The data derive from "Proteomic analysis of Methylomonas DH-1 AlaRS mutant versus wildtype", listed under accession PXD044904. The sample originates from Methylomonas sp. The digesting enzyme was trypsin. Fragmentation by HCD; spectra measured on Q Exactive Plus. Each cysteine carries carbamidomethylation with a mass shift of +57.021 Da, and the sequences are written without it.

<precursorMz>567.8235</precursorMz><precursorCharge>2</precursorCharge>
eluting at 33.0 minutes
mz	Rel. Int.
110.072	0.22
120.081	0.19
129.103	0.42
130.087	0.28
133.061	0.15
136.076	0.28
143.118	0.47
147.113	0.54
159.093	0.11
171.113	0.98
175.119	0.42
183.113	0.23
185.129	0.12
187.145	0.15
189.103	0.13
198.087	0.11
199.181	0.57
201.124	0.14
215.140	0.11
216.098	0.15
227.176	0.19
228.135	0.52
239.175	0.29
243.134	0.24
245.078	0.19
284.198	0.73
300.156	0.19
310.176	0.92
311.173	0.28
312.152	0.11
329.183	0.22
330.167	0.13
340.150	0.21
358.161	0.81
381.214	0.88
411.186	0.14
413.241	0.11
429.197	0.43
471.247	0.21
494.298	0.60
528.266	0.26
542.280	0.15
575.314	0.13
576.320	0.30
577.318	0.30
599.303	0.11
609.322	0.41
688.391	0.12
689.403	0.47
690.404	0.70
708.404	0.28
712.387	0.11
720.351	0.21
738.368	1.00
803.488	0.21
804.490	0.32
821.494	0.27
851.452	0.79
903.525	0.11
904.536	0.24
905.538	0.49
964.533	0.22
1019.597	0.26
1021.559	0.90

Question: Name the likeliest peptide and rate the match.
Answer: IGLIEDIAYK (firm, 99%)

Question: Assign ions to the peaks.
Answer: 129.10 y1-18, 130.09 y1-17, 136.08 immonium Y, 143.12 a2, 147.11 y1, 171.11 b2, 185.13 internal-IA, 199.18 internal-LI-28, 215.14 internal-IE-28, 227.18 internal-LI, 243.13 internal-IE, 245.08 internal-ED, 284.20 b3, 300.16 internal-DIA, 310.18 y2, 340.15 internal-IED-18, 358.16 internal-IED, 381.21 y3, 413.24 internal-GLIE, 429.20 internal-EDIA, 471.25 internal-LIED, 494.30 y4, 609.32 y5, 720.35 y6-18, 738.37 y6, 851.45 y7, 964.53 y8, 1021.56 y9

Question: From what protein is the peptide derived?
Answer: Chemotaxis protein (A1332_13135, A0A177MI64, Methylomonas methanica), residues 479 to 488; the same sequence is also encoded elsewhere (other genes: 8).